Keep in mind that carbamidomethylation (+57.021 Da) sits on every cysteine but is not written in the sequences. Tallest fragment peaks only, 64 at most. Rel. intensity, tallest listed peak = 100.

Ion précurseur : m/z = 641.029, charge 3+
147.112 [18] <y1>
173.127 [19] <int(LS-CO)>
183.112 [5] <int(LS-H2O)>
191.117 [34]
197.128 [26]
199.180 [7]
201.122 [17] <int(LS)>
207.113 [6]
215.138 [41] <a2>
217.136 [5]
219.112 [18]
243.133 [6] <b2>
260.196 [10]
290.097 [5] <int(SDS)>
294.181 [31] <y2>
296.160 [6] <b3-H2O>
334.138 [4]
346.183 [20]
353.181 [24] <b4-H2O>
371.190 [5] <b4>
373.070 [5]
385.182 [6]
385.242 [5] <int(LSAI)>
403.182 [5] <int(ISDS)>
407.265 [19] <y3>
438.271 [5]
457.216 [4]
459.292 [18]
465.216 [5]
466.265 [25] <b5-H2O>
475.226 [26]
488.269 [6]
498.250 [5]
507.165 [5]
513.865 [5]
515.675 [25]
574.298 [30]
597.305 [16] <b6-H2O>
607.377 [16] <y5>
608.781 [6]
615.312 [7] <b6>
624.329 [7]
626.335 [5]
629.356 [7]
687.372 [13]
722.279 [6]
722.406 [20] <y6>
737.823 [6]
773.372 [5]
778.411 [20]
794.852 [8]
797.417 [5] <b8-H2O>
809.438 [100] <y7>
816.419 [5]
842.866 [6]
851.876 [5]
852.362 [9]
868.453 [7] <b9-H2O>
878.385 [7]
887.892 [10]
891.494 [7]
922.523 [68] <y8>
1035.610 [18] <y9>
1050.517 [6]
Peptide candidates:
- EIAGLMLSAIISDSLLFK (firm, 99%)
PTMs: none
Molecular formula: C88H149N19O26S
Explained intensity: 54%
Bonds covered: 11 of 17
Protein: Manganese-dependent inorganic pyrophosphatase (ppaC, P37487)
Position in protein: 137-154
Precursor neutral mass: 1920.065 Da
Order not shown by the fragments: E1-I2, A3-G4, L5-M6, L7-A9, S14-L15

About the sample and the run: The study's record names Escherichia coli and Bacillus subtilis subsp. subtilis 6051-HGW. Cell pellets lysed in SDS/DTT buffer at 95 °C, FASP tryptic digestion; 400-800 ng peptides on C18 precolumn and 50 cm PepMap C18 column, 140 min gradient, Q Exactive Plus, MS1 resolution 70,000, data-dependent MS/MS. Sample details: strain: ATCC 6051; material: cells; medium: Bacillus minimal medium with glucose; treatment: glucose-2-13C labeling; dose: 0% 13C2 glucose (natural abundance). Enzymatic digestion was performed using trypsin. Acquisition details: instrument Q Exactive Plus, fragmentation HCD.